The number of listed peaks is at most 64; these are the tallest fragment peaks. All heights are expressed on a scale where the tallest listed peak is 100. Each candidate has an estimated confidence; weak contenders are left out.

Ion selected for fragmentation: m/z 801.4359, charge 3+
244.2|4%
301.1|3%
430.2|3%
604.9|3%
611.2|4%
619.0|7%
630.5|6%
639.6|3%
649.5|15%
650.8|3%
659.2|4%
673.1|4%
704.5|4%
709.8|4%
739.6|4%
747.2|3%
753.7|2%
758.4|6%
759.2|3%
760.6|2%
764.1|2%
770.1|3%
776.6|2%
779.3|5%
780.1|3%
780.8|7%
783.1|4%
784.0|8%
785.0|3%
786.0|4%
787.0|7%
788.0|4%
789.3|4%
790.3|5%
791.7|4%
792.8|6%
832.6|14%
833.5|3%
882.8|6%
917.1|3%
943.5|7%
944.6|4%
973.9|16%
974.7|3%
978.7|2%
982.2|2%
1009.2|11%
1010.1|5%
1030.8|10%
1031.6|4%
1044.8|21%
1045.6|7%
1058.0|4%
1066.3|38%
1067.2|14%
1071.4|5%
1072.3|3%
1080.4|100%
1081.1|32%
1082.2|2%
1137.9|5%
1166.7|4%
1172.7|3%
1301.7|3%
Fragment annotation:
mz,ion
244.2,y2 +PK
1166.7,y14
619.0,b13^2
832.6,b18^2
973.9,b22^2
649.5,b22^3
1009.2,b23^2 +A
1044.8,b24^2 +A
1080.4,b25^2 +A
Putative peptide: LPAGGSRPTTAARPSTAAPAGGAAAPK
ID confidence: 90%
Other contenders: none
Mods: none
Explained intensity: 39%
Backbone bonds with an ion: 6 of 26
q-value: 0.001
Source protein: TOG domain-containing protein (CHLRE_03g149800v5, A0A2K3DVM6)
Position in protein: 550-576
Precursor neutral mass: 2401.286 Da
Order not fixed by the main ion series: L1-R13, P14-A18, P19-G22, P26-K27

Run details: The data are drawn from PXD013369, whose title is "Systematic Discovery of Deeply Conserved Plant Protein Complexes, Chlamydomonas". Species sampled: Chlamydomonas reinhardtii. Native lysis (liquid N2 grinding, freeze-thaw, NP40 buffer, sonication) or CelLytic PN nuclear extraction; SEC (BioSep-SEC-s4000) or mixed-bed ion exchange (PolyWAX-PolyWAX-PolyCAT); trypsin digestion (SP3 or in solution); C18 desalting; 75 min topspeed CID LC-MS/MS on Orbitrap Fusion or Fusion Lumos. Sample details: run type: fraction series; strain: UTEX 2337 (cell wall-less); material: whole cells; extract: nuclear extract (CelLytic PN kit); method: size exclusion fractionation (BioSep-SEC-s4000), Orbitrap Fusion; fraction: 27. The protein sample was treated with trypsin for digestion. Low-resolution MS/MS; allow 0.5 m/z on fragment masses.